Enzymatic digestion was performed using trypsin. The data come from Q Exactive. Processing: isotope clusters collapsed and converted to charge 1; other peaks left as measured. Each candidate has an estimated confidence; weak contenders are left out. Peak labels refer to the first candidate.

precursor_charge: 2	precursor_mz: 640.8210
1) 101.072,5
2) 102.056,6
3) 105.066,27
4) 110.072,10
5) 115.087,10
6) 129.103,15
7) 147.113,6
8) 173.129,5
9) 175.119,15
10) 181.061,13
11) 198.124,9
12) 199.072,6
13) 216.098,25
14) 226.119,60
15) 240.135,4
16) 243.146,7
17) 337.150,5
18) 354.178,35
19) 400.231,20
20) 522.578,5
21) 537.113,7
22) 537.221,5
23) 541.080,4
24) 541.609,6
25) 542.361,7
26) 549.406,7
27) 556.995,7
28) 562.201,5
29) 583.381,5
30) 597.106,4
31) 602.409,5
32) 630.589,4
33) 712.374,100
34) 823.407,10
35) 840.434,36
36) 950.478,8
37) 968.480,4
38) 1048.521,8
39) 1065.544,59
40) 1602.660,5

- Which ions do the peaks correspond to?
  175.119 y_1 | 400.231 y_3 | 712.374 y_6 | 840.434 y_7 | 1065.544 y_9 | 216.098 b_2 | 823.407 y_7-NH3 | 950.478 y_8-H2O | 1048.521 y_9-NH3 | 199.072 b_2-NH3 | 198.124 int. QP-CO | 226.119 int. QP | 354.178 int. QPQ | 101.072 imm Q

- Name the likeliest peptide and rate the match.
  SQPQQPSQPQR, probability 0.99